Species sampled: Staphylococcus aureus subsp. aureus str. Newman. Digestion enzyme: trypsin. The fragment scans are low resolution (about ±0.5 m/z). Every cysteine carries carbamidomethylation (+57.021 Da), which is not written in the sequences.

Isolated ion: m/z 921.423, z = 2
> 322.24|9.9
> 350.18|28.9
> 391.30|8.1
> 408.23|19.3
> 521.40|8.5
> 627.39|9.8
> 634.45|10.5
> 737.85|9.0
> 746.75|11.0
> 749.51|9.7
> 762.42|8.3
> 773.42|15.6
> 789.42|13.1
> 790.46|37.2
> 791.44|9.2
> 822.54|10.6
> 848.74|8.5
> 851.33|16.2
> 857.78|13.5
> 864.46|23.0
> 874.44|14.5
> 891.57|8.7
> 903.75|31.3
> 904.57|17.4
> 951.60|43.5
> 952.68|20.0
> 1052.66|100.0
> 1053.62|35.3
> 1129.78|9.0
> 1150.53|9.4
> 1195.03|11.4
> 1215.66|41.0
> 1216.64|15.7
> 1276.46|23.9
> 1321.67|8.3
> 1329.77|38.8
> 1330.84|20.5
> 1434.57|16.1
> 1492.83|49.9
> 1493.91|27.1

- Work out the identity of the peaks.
  y3 +NFK 408.23
y4 +I 521.40
y5 +L 634.45
y6 +D 749.51
y7 +D 864.46
y8 +S 951.60
y9 +T 1052.66
y10 +Y 1215.66
y11 +N 1329.77
y12 +Y 1492.83
b2 +YW 350.18
b4 +YN 627.39
b5 +Y 790.46
b6 +T 891.57
b10 1321.67
b11 +I 1434.57
y3-NH3 391.30
b5-NH3 773.42
b6-NH3 874.44
a2 322.24
a5 762.42
b5 iso1 791.44
y8 iso1 952.68
y9 iso1 1053.62
y10 iso1 1216.64
y11 iso1 1330.84
y12 iso1 1493.91

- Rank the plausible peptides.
  YWYNYTSDDLINFK, 99%

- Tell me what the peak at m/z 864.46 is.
  What appears at m/z 864.46 is y7, namely the last 7 residues (DDLINFK), charge 1+.

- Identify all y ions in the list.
  y3, y4, y5, y6, y7, y8, y9, y10, y11 and y12.

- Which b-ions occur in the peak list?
  b2, b4, b5, b6, b10 and b11.

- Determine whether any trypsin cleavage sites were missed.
  No missed cleavages.